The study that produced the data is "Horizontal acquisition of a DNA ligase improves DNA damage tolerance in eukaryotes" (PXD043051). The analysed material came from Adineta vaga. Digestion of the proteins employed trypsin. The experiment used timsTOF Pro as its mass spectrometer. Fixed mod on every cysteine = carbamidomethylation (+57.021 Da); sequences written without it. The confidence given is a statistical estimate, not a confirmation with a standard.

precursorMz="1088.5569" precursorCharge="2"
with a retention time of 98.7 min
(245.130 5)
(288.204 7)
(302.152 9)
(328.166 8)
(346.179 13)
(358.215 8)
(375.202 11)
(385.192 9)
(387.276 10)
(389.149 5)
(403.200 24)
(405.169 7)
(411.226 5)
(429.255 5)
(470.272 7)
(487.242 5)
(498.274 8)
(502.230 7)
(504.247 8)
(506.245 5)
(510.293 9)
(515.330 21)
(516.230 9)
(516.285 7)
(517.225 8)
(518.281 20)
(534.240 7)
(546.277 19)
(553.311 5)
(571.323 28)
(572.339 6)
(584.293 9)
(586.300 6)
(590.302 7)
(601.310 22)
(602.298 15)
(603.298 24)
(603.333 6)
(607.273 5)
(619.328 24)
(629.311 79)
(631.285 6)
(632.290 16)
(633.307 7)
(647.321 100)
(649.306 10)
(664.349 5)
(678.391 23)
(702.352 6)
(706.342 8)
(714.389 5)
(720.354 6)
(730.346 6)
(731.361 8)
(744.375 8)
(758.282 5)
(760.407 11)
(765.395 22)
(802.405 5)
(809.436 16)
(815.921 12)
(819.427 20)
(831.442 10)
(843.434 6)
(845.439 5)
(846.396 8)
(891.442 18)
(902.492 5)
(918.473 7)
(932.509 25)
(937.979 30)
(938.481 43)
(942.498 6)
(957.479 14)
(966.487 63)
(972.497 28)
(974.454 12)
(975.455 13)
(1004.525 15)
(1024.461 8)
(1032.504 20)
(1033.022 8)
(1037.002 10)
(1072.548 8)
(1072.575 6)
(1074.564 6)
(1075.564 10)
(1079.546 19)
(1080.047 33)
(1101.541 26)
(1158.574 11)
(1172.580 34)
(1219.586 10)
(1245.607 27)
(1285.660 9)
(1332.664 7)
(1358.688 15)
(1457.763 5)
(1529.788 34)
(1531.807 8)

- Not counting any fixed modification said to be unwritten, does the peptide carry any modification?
  No.

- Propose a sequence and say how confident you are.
  LMGPFTPFLAEYMYQVLR
How sure: 99%

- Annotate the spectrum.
  245.130 [b2], 288.204 [y2], 302.152 [b3], 328.166 [internal PFT-H2O], 346.179 [internal PFT], 358.215 [internal PFL], 387.276 [y3], 403.200 [internal GPFT], 515.330 [y4], 518.281 [a5], 546.277 [b5], 619.328 [a6], 629.311 [b6-H2O], 647.321 [b6], 678.391 [y5], 744.375 [b7], 765.395 [y12++], 809.436 [y6], 815.921 [y13++], 891.442 [b8], 937.979 [y15++], 938.481 [y15++ isotope], 957.479 [y16-H2O++], 966.487 [y16++], 972.497 [y7], 1004.525 [b9], 1075.564 [b10], 1079.546 [parent-H2O++], 1080.047 [parent-NH3++], 1101.541 [y8], 1172.580 [y9], 1285.660 [y10], 1529.788 [y12]
Further peaks fit a co-eluting peptide: VIDCLIEIDWSEVDELVK/2 at m/z 1088.05, with 603.333 [y5], 714.389 [b6], 831.442 [y7], 843.434 [b7], 918.473 [y8], 1219.586 [y10], 1332.664 [y11]